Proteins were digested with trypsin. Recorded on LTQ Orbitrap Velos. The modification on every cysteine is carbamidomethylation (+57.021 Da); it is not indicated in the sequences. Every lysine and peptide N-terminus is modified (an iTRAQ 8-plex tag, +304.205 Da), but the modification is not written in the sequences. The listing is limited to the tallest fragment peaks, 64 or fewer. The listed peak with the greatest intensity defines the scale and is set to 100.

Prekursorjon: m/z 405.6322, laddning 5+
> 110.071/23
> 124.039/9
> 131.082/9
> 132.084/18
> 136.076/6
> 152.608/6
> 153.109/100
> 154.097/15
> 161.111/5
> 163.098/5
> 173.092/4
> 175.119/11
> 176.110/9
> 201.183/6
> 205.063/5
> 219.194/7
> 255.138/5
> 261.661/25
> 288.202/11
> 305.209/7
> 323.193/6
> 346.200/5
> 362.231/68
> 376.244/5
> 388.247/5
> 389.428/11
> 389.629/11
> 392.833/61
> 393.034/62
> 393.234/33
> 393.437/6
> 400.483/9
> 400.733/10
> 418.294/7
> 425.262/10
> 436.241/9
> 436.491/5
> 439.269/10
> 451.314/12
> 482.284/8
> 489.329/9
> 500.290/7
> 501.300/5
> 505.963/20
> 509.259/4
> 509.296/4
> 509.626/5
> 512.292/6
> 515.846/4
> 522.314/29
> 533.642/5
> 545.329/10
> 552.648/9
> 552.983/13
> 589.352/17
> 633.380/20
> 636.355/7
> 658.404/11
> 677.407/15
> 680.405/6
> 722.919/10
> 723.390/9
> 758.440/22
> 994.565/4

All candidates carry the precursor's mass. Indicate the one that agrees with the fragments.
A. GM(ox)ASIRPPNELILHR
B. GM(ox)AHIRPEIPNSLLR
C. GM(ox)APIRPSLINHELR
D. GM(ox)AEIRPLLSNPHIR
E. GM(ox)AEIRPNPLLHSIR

GM(ox)AEIRPLLSNPHIR, choice D. The matched b and y ions number 7 for A, 7 for B, 7 for C, 14 for D and 10 for E.

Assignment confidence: high, 99%
Assigned peaks: imm(H) 110.07; y1+ 175.12; y4++ 261.66; y2+ 288.20; b1+ 362.23; precursor-CH4SO^5 392.83; precursor-CH4SO^5 isotope 393.03; precursor-CH4SO^5 2nd isotope 393.23; precursor-CH4SO^5 3rd isotope 393.44; y3+ 425.26; y11+++ 439.27; y12+++ 482.28; y13+++ 505.96; y4+ 522.31; y5+ 636.36; y11++ 658.40; y12++ 722.92; y6+ 723.39; y13++ 758.44